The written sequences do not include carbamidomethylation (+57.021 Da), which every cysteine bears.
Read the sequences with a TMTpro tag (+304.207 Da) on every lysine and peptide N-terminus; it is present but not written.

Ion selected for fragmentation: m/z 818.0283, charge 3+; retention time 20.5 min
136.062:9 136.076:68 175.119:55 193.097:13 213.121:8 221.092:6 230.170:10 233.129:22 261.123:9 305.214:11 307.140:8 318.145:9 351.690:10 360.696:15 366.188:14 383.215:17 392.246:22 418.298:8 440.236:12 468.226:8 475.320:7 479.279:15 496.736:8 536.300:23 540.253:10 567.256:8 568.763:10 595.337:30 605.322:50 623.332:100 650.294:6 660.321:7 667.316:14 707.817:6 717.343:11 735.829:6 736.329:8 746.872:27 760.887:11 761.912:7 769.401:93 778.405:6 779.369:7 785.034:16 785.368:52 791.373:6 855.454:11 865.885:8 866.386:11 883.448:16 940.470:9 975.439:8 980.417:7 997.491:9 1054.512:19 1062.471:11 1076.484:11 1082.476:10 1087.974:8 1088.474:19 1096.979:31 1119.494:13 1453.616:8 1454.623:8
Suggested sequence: SSGSPYGGGYGSGGGSGGYGS(ph)RR selected as M+1, low; else SSGSPYGGGYGSGGGS(ph)GGYGSRR selected as M+1, low
Localization is not certain.
Precursor neutral mass: 2451.063 Da (M+1 peak)
Ions assigned for the leading candidate:
immonium Y: 136.076
y1: 175.119
int YG-CO: 193.097
int YG: 221.092
int PY-CO: 233.129
int PY: 261.123
cleaved tag: 305.214
int PYG: 318.145
b1: 392.246
y10-H3PO4^2: 468.226
b2: 479.279
y11-H3PO4^2: 496.736
b3: 536.300
y12-H3PO4^2: 540.253
y13-H3PO4^2: 568.763
a4: 595.337
b4-H2O: 605.322
b4: 623.332
y14-H3PO4^2: 650.294
y17-H3PO4^2: 735.829
y17-H3PO4^2 13C: 736.329
precursor-H3PO4^3: 785.034
precursor-H3PO4^3 13C: 785.368
a6: 855.454
y19-H3PO4^2: 865.885
y19-H3PO4^2 13C: 866.386
b6: 883.448
b7: 940.470
b8: 997.491
b9: 1054.512

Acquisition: The sample comes from Mus musculus. Experimental condition: run type: fraction series; material: leukemia cells from xenograft; health: CRLF2-rearranged Ph-like B-cell acute lymphoblastic leukemia; treatment: ruxolitinib in vivo; extract: TiO2 phosphopeptide enrichment; mixed channels: ruxolitinib 0, 3, 7, 28, 56 days in two xenograft models; fraction: 2. The protease here was trypsin. MS instrument: Q Exactive HF | fragmentation: HCD.